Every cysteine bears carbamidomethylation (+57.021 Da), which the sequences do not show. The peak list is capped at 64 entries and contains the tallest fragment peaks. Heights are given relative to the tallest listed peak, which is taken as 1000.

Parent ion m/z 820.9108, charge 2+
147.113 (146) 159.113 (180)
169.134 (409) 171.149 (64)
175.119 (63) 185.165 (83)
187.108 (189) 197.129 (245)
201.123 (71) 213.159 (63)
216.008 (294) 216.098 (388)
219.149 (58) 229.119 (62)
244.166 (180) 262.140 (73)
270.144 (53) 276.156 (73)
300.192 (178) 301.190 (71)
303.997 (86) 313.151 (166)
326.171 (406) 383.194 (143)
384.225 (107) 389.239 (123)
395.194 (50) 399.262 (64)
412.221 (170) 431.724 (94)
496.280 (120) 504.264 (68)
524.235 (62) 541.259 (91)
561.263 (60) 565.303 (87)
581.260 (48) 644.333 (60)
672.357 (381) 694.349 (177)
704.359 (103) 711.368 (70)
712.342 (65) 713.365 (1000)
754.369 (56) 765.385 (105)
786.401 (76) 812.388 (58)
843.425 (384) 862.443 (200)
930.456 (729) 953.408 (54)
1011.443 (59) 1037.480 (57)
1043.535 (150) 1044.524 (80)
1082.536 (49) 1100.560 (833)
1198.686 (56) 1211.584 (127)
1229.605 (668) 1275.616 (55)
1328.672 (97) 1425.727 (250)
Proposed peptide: TNPVEGLSGNPADLEK 99%
Modified residues: none; Molecular formula: C69H113N19O27; Calculated monoisotopic mass: 1639.8053 Da; Neutral mass: 1639.807 Da
Peak identities:
147.113 (146)(y1) 159.113 (180)(n/a)
169.134 (409)(internal PV-CO) 171.149 (64)(n/a)
175.119 (63)(n/a) 185.165 (83)(n/a)
187.108 (189)(n/a) 197.129 (245)(internal PV)
201.123 (71)(internal LS) 213.159 (63)(n/a)
216.008 (294)(n/a) 216.098 (388)(b2)
219.149 (58)(n/a) 229.119 (62)(internal VE)
244.166 (180)(n/a) 262.140 (73)(n/a)
270.144 (53)(n/a) 276.156 (73)(y2)
300.192 (178)(n/a) 301.190 (71)(n/a)
303.997 (86)(n/a) 313.151 (166)(b3)
326.171 (406)(internal PVE) 383.194 (143)(internal PVEG)
384.225 (107)(a4) 389.239 (123)(y3)
395.194 (50)(b4-NH3) 399.262 (64)(n/a)
412.221 (170)(b4) 431.724 (94)(n/a)
496.280 (120)(internal PVEGL) 504.264 (68)(y4)
524.235 (62)(b5-NH3) 541.259 (91)(b5)
561.263 (60)(n/a) 565.303 (87)(n/a)
581.260 (48)(b6-NH3) 644.333 (60)(n/a)
672.357 (381)(y6) 694.349 (177)(b7-NH3)
704.359 (103)(y14-H2O²⁺) 711.368 (70)(b7)
712.342 (65)(n/a) 713.365 (1000)(y14²⁺)
754.369 (56)(n/a) 765.385 (105)(n/a)
786.401 (76)(y7) 812.388 (58)(n/a)
843.425 (384)(y8) 862.443 (200)(n/a)
930.456 (729)(y9) 953.408 (54)(n/a)
1011.443 (59)(n/a) 1037.480 (57)(n/a)
1043.535 (150)(y10) 1044.524 (80)(n/a)
1082.536 (49)(n/a) 1100.560 (833)(y11)
1198.686 (56)(n/a) 1211.584 (127)(y12-H2O)
1229.605 (668)(y12) 1275.616 (55)(n/a)
1328.672 (97)(y13) 1425.727 (250)(y14)

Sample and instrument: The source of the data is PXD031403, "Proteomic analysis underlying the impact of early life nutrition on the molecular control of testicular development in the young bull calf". Material from Bos taurus was analysed. Digested with trypsin. Fragmentation was carried out by HCD, with Q Exactive as the instrument.